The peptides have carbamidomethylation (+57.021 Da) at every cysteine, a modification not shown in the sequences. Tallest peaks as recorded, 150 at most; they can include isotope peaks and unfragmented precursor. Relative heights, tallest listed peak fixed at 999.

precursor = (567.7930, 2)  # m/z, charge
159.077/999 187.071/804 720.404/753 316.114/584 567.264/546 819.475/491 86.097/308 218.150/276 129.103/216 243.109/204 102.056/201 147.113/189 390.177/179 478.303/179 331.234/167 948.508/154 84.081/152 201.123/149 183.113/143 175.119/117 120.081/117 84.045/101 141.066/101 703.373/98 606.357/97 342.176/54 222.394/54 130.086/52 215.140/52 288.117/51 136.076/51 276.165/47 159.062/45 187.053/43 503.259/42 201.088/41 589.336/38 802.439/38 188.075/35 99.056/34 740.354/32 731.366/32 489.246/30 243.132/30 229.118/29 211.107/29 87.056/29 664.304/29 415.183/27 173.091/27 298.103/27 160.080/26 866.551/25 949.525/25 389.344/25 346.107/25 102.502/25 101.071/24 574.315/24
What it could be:
#1 DAEVNQFLAK, probability 0.99
Cleavages seen: 8 of 9; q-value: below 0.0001; Source protein: Short chain dehydrogenase (BJF96_g10302, A0AA45AH17); Location: 237-246; Residues whose order the peaks leave open: D1-A2
Marked peaks: y1 (147.113) | y2 (218.150) | y3 (331.234) | y4 (478.303) | y5 (606.357) | y6 (720.404) | y7 (819.475) | y8 (948.508) | b2 (187.071) | b3 (316.114) | b4 (415.183) | y1-H2O (129.103) | y1-NH3 (130.086) | y2-NH3 (201.123) | y5-NH3 (589.336) | y6-NH3 (703.373) | y7-NH3 (802.439) | b3-H2O (298.103) | a2 (159.077) | a3 (288.117) | int AE-CO (173.091) | int AE (201.088) | int EV-H2O (211.107) | int EV (229.118) | int NQ (243.109) | int VNQ (342.176) | int NQF (390.177) | int VNQF (489.246) | int NQFL (503.259) | E-H2O immonium (84.045) | K-NH3 immonium (84.081) | L/I immonium (86.097) | N immonium (87.056) | Q immonium (101.071) | E immonium (102.056) | F immonium (120.081) | a2 13C (160.080) | b2 13C (188.075)

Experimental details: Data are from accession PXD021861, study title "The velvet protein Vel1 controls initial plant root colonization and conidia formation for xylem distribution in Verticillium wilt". The sample under study is from Verticillium dahliae JR2. Recorded for this sample: strain: JR2; material: mycelium; medium: potato dextrose medium; time: 72 h growth; extract: GFP-Trap affinity pull-down. Digestion: trypsin. Mass spectrometer used: Q Exactive HF. Charge deconvolution was applied to those fragments whose charge was readable.